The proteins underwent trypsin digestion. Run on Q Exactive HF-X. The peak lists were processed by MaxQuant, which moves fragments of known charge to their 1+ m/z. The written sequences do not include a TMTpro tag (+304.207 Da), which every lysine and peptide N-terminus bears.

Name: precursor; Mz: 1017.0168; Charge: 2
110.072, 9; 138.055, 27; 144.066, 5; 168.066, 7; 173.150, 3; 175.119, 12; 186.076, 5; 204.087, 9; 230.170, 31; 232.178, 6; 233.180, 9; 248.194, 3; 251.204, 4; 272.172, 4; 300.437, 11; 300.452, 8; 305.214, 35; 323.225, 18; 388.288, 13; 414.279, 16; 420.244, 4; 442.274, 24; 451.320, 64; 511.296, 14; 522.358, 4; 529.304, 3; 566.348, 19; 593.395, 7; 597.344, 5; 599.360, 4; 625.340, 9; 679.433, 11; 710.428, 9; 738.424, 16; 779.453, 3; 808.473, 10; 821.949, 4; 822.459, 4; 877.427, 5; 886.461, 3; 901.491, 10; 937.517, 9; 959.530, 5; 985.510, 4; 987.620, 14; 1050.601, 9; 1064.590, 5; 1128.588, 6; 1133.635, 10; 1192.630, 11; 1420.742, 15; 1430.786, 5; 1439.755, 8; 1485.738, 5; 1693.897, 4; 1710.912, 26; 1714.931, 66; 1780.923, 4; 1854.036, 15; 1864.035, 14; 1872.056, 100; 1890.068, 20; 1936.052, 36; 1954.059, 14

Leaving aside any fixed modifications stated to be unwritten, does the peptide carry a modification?
Yes: phosphorylation on S2 and oxidation on M5.

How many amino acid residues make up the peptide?
The peptide is 11 residues long.

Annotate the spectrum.
451.320	y1
566.348	y2
679.433	y3
808.473	y4
937.517	y5
1050.601	y6
442.274	b1
1133.635	y7-CH4SO
511.296	b2-H3PO4
625.340	b3-H3PO4
738.424	b4-H3PO4
414.279	a1
110.072	immonium H
305.214	cleaved tag

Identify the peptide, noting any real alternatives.
HS(+79.97)NLM(+15.99)LEELDK
Certainty: 99%

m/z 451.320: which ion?
The ion at m/z 451.320 is y1, corresponding to the last residue (K), charge 1+.